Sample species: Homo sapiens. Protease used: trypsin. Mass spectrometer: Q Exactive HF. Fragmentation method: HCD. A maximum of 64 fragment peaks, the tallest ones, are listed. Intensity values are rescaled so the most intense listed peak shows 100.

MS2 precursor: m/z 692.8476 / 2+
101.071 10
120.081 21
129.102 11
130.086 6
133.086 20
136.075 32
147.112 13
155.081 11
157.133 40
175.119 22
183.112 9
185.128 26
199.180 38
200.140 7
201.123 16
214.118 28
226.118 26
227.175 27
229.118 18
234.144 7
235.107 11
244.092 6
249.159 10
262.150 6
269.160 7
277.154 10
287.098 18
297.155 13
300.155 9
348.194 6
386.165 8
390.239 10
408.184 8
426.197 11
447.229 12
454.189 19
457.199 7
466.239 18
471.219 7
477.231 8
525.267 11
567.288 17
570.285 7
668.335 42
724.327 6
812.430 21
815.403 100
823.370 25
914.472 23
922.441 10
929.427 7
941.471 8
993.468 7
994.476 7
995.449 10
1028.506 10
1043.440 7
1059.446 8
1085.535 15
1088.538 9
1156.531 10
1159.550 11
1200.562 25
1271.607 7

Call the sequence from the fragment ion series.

In neutral form, the 2+ precursor at m/z 692.8476 has a mass of 1383.681 Da.

y series, reading in from the C-terminus, initial value water plus a proton (19.018):
y1 175.119: +156.101 = R
y2 262.150: +87.031 = S
y4 466.239: +204.089 = tentatively F + G, order unknown
y5 567.288: +101.049 = T
y6 668.335: +101.047 = T
y7 815.403: +147.068 = F
y8 914.472: +99.069 = V
y9 1028.506: +114.034 = N
y10 1085.535: +57.029 = G
y11 1200.562: +115.027 = D
y12 1271.607: +71.045 = A
From: last y ion; to: whole peptide (MH+); difference: 113.08 = L/I

b ions in order from the N-terminus, measured from a proton (1.007):
b2 185.128: +184.121 = tentatively A + L/I, order unknown
b3 300.155: +115.027 = D
b5 471.219: +171.064 = tentatively G + N, order unknown
b6 570.285: +99.066 = V

So far the sequence reads LADGNVFTT<gap 204.089>SR, with masses in place of the unread parts. Each L may be isoleucine.

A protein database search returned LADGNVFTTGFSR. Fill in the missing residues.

GF accounts for the 204.089 gap (calc. 204.090).
Calculated mass 1383.678 Da; observed 1383.681 Da.

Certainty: 0.99
Peak assignments: immonium F = 120.081; a2 = 157.133; y1 = 175.119; b2 = 185.128; internal NV = 214.118; internal FS = 235.107; internal ADG = 244.092; y2 = 262.150; internal DGN = 287.098; b3 = 300.155; internal VFT = 348.194; internal DGNV = 386.165; b5-NH3 = 454.189; y4 = 466.239; b5 = 471.219; y5 = 567.288; b6 = 570.285; y6 = 668.335; y7 = 815.403; y8 = 914.472; y9 = 1028.506; y10 = 1085.535; y11 = 1200.562; y12 = 1271.607